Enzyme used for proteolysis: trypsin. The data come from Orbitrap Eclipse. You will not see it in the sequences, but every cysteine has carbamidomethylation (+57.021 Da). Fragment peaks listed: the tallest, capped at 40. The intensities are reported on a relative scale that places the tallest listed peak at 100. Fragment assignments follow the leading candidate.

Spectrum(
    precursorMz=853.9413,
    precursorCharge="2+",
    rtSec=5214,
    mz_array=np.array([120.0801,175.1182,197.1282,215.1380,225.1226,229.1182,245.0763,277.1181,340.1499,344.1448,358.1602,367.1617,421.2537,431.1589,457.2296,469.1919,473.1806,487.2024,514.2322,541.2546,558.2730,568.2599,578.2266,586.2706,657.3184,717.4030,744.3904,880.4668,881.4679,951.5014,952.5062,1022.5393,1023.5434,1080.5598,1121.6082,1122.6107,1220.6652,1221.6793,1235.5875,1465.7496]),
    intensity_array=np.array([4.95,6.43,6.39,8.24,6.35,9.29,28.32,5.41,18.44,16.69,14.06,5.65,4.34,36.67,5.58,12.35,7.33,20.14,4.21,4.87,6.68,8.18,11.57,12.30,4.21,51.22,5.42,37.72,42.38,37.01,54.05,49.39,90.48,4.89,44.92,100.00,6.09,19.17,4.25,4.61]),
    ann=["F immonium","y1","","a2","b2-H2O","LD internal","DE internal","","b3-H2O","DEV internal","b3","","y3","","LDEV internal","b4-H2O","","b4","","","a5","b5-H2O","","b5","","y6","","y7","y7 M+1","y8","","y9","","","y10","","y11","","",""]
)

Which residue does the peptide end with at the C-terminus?
R (arginine).

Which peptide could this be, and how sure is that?
  ELDEVVAAYPQAFVR: 0.99

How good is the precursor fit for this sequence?
The expected m/z is 853.9410, making the error +0.3 ppm.

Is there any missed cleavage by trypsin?
Missed cleavages: none.